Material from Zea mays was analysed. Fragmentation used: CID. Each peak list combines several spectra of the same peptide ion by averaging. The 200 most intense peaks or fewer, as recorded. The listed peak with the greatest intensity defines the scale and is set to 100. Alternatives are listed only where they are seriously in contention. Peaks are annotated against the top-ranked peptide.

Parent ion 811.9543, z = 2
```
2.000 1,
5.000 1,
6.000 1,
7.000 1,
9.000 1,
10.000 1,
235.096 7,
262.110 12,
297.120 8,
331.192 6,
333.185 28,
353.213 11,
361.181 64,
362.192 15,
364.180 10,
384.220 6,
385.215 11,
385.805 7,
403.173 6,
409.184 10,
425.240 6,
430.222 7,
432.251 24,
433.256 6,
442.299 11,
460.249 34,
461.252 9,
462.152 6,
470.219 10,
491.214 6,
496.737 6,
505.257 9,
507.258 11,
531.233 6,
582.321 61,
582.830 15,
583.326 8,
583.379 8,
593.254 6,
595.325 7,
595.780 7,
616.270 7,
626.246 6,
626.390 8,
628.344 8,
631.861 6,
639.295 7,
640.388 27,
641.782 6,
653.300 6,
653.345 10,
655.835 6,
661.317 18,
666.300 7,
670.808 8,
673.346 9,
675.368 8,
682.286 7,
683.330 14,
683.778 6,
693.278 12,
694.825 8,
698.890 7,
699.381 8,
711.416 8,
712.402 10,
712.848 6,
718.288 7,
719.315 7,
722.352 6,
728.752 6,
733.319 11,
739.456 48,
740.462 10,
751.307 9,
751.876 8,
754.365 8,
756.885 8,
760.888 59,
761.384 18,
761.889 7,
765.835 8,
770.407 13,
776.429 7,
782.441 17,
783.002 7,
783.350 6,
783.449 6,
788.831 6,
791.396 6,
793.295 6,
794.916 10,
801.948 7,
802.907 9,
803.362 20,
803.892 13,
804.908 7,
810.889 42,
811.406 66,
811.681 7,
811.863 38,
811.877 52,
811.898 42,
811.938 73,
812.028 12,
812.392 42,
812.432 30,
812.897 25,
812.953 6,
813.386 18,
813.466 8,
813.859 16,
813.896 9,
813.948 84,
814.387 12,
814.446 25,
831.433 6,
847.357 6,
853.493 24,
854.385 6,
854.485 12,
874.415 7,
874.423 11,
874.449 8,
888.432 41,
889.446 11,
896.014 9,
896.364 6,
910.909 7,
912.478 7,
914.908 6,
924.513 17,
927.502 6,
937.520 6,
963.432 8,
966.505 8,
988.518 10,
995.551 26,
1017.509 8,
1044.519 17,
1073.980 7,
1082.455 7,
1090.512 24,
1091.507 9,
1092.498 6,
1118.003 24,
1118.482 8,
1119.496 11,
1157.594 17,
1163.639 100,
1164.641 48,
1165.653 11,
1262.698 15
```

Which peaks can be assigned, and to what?
711.42 -> y7, 782.44 -> y8 +A, 853.49 -> y9 +A, 924.51 -> y10 +A, 995.55 -> y11 +A, 1163.64 -> y13 +PA, 582.32 -> y13(2+), 1262.70 -> y14 +V, 631.86 -> y14(2+), 262.11 -> b3 +FGG, 361.18 -> b4 +V, 460.25 -> b5 +V, 628.34 -> b7 +PA, 699.38 -> b8 +A, 770.41 -> b9 +A, 912.48 -> b11 +AA, 425.24 -> y4-NH3, 333.19 -> a4, 432.25 -> a5, 811.94 -> prec(2+), 353.21 -> internal GVVP, 433.26 -> a5 13C, 461.25 -> b5 13C, 582.83 -> y13(2+) 13C, 583.33 -> y13(2+) 13C2, 783.45 -> y8 13C, 812.43 -> prec(2+) 13C, 854.49 -> y9 13C, 1164.64 -> y13 13C, 1165.65 -> y13 13C2

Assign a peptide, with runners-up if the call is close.
FGGVVPAAAAAAPTAVPR - high

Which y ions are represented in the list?
y7, y8, y9, y10, y11, y13 and y14.